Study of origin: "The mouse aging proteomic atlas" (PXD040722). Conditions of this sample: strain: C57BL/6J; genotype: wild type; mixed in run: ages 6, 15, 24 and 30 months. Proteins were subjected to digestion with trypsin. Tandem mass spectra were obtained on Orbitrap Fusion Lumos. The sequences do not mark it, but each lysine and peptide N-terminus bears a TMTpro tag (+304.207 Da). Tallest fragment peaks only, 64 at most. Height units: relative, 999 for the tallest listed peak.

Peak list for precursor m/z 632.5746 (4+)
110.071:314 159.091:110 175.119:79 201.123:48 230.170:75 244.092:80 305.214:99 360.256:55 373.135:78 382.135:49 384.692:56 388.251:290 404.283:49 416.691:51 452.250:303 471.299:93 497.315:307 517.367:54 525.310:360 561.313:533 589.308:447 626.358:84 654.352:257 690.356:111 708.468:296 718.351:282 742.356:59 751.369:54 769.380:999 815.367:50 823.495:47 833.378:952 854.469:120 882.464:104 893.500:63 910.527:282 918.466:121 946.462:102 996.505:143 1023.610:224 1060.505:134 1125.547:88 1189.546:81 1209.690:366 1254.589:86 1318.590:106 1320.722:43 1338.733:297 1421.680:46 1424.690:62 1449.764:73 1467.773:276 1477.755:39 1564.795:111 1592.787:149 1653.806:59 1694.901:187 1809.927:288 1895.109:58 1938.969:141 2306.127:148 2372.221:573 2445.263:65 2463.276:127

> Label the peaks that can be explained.
175.119 → y1
708.468 → y3
823.495 → y4
910.527 → y5
1023.610 → y6
1209.690 → y7
1338.733 → y8
1467.773 → y9
1694.901 → y11
1809.927 → y12
1938.969 → y13
452.250 → b1
589.308 → b2
718.351 → b3
833.378 → b4
946.462 → b5
1060.505 → b6
1189.546 → b7
1318.590 → b8
751.369 → b13^3+
893.500 → y5-NH3
1320.722 → y8-H2O
1449.764 → y9-H2O
1564.795 → y10-NH3
525.310 → b2-CH4SO
654.352 → b3-CH4SO
769.380 → b4-CH4SO
815.367 → b4-H2O
882.464 → b5-CH4SO
996.505 → b6-CH4SO
1125.547 → b7-CH4SO
1254.589 → b8-CH4SO
561.313 → a2
690.356 → a3
918.466 → a5
201.123 → int(IS)
244.092 → int(NE)
373.135 → int(NEE)
382.135 → int(HED)
110.071 → imm(H)
159.091 → imm(W)
305.214 → cleaved tag

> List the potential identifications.
M(+15.99)HEDINEEWISDKTR (99%)

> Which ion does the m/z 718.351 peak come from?
That's b3 at m/z 718.351, in other words the first 3 residues (MHE), charge 1+.

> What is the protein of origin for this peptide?
NADH-ubiquinone oxidoreductase 75 kDa subunit, mitochondrial (Ndufs1, Q91VD9), residues 277 to 291.